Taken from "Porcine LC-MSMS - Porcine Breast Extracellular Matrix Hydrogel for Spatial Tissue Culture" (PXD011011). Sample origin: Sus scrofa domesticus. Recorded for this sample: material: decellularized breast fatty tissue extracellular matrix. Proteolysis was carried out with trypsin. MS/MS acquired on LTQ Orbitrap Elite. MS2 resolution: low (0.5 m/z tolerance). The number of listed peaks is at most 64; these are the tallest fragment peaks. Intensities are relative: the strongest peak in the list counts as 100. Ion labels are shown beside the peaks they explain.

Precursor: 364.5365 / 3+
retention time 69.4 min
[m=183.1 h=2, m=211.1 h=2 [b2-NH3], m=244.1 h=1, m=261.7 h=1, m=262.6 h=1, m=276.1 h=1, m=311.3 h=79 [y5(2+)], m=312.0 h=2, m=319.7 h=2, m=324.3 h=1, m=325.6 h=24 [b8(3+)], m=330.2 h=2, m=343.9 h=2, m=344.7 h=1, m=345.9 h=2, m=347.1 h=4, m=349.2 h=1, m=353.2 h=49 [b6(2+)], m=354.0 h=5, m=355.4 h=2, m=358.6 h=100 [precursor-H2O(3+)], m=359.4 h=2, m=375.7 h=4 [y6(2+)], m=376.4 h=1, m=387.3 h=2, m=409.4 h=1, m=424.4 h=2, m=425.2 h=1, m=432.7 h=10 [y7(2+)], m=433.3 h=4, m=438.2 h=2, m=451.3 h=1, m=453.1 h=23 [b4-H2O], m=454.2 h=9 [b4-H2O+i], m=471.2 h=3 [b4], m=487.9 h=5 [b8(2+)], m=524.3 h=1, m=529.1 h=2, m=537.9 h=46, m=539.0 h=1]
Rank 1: QVNEPHIRV 99%
Modified residues: none; Elemental formula: C47H78N16O14; Calculated monoisotopic mass: 1090.5883 Da; Share of listed intensity explained: 76%; Bonds covered: 5 of 8; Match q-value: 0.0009; Measured neutral mass: 1090.588 Da; Termini: one end was not made by the enzyme